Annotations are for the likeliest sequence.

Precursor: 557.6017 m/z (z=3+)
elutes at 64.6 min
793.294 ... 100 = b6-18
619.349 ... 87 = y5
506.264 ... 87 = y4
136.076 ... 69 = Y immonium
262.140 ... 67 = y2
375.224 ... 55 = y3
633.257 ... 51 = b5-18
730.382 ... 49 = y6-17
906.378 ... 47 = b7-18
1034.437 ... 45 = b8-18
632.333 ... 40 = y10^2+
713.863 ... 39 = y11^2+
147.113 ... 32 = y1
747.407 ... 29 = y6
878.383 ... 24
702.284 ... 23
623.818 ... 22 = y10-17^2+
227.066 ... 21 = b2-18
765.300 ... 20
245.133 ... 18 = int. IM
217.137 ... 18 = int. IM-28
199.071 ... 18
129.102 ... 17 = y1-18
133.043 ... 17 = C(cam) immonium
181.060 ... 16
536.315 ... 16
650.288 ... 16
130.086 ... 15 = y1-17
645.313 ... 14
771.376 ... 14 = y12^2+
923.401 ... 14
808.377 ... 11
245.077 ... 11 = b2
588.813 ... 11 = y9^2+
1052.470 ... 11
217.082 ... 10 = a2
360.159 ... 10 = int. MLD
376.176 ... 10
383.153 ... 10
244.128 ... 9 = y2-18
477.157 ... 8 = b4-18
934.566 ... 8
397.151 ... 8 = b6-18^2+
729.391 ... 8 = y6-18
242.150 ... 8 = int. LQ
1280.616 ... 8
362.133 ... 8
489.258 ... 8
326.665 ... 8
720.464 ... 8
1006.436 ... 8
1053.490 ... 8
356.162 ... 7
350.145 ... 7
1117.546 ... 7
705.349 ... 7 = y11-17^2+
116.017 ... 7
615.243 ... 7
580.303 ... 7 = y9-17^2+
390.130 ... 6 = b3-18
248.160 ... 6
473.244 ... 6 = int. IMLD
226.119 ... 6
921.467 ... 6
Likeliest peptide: EDYSRC(+57.02)LQIMLDK (confident)
Modifications: carbamidomethylation on C6 | Molecular formula: C70H115N19O24S2 | Source protein: E3 SUMO-protein ligase ZNF451 (ZNF451, Q9Y4E5) | Protein's organism: Homo sapiens | Residues the ladder does not order: R5-L7

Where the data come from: The sample material stems from Homo sapiens. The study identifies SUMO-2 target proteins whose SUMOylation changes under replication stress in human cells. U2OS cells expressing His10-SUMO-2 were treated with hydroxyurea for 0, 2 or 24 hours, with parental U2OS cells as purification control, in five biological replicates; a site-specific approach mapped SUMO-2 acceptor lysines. Sample details: strain: U2OS; treatment: untreated; time: 0 h; extract: His10-SUMO-2 conjugate purification (denaturing). The digest was prepared with trypsin. Ion dissociation was performed by HCD.